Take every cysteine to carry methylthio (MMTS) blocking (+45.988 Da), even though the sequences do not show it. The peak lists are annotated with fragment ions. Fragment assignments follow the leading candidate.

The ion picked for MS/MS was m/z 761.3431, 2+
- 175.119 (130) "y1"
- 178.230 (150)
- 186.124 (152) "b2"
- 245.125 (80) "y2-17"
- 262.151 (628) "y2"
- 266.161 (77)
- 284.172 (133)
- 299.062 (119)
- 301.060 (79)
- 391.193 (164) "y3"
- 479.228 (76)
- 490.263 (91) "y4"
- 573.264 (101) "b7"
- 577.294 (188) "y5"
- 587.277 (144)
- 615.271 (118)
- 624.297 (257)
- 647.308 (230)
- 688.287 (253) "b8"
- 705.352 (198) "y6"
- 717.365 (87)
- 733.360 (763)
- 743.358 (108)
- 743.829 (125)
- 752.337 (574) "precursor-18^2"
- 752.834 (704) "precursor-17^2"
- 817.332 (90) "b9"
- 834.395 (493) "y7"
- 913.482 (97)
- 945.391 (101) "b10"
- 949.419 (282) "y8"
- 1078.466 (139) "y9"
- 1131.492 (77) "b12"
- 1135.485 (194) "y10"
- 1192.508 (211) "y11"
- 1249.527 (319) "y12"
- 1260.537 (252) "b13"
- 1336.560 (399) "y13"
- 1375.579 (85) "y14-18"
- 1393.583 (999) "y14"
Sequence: KGSGGGEDEQSVESR, almost certain, 99%
Calculated monoisotopic mass: 1520.6703 Da
Mass error: +0.9 ppm
Matched intensity: 73%
Bonds covered: 14 of 14
Protein: G patch domain-containing protein 8 (Gpatch8, A2A6A1)
Position in protein: 484-498

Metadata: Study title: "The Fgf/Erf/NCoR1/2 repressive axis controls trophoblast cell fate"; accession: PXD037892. The sample was obtained from Mus musculus. Conditions of this sample: strain: TSGFP trophoblast stem cell line; material: trophoblast stem cells; genotype: Tbl1x-3xFlag overexpression; treatment: PD0325901; dose: 3 µM; extract: anti-FLAG co-immunoprecipitation of nuclear extract, on-bead digest; method: Orbitrap Fusion Lumos. Digestion was done with trypsin. Frag. method: HCD.